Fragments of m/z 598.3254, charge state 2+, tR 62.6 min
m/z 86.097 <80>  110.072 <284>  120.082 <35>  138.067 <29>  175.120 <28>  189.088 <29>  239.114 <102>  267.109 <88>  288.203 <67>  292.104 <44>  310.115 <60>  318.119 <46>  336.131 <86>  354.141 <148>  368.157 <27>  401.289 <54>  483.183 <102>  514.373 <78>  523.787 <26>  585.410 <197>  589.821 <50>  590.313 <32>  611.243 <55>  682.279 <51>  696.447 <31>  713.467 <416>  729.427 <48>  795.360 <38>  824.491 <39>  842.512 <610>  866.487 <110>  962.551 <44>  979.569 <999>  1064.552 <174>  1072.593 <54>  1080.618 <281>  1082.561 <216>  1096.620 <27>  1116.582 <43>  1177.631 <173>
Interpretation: DTHEQAILRL
Confidence: 0.99
Theoretical neutral mass: 1194.6357 Da
Share of listed intensity explained: 80%
Backbone bonds with an ion: 9 of 9
Protein match: Dolichyl-diphosphooligosaccharide--protein glycosyltransferase subunit 2 (RPN2, P04844)
Measured neutral mass: 1194.636 Da
Residues whose order the peaks leave open: none
Fragment assignments: 288.20 [y2 +RL]; 401.29 [y3 +L]; 514.37 [y4 +I]; 585.41 [y5 +A]; 713.47 [y6 +Q]; 842.51 [y7 +E]; 979.57 [y8 +H]; 1080.62 [y9 +T]; 354.14 [b3 +DTH]; 483.18 [b4 +E]; 611.24 [b5 +Q]; 682.28 [b6 +A]; 795.36 [b7 +I]; 1064.55 [b9 +LR]; 696.45 [y6-NH3]; 824.49 [y7-H2O]; 962.55 [y8-NH3]; 336.13 [b3-H2O]; 189.09 [a2]; 239.11 [TH internal]; 267.11 [HE internal]; 368.16 [THE internal]; 86.10 [imm(L/I)]; 110.07 [imm(H)]

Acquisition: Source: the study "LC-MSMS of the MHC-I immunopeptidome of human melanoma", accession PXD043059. The sample material stems from Homo sapiens. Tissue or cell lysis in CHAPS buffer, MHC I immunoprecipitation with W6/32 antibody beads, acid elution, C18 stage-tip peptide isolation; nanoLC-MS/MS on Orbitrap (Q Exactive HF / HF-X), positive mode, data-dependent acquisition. Recorded for this sample: extract: MHC class I immunoprecipitated peptides. The peptides under study were measured in the absence of a protease digestion step.